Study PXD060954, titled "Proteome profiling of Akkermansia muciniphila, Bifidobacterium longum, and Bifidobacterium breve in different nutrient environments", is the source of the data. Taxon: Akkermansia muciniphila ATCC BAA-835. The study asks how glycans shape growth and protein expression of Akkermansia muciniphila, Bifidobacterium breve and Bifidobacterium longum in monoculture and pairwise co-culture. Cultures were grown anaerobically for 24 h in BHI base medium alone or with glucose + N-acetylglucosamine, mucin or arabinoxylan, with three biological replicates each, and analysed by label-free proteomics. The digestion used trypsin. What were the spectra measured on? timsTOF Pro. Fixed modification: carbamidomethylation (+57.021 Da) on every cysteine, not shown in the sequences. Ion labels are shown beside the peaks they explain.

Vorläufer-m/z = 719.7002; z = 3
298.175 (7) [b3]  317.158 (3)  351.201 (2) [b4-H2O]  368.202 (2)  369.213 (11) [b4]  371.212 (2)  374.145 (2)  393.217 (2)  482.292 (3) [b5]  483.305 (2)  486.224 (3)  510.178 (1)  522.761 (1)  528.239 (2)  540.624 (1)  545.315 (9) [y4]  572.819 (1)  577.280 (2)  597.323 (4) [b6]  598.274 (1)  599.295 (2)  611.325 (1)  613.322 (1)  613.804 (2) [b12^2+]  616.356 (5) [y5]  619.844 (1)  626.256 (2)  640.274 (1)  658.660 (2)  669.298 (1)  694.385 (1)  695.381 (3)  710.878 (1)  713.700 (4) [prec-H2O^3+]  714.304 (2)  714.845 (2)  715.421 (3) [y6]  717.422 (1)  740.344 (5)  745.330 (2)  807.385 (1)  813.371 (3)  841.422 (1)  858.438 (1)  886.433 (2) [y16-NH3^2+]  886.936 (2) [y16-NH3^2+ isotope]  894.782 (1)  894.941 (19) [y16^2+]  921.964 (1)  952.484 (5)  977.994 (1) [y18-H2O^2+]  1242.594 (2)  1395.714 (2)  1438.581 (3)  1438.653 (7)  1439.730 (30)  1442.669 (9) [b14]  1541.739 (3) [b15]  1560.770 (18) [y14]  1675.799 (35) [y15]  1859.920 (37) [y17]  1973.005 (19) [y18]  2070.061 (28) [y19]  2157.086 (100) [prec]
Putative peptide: SPLALDSRPSSDTDVAWALR [99%]
Precursor mass error: -3.4 ppm
Share of listed intensity explained: 74%
Protein's organism: Akkermansia muciniphila
Neutral mass: 2156.079 Da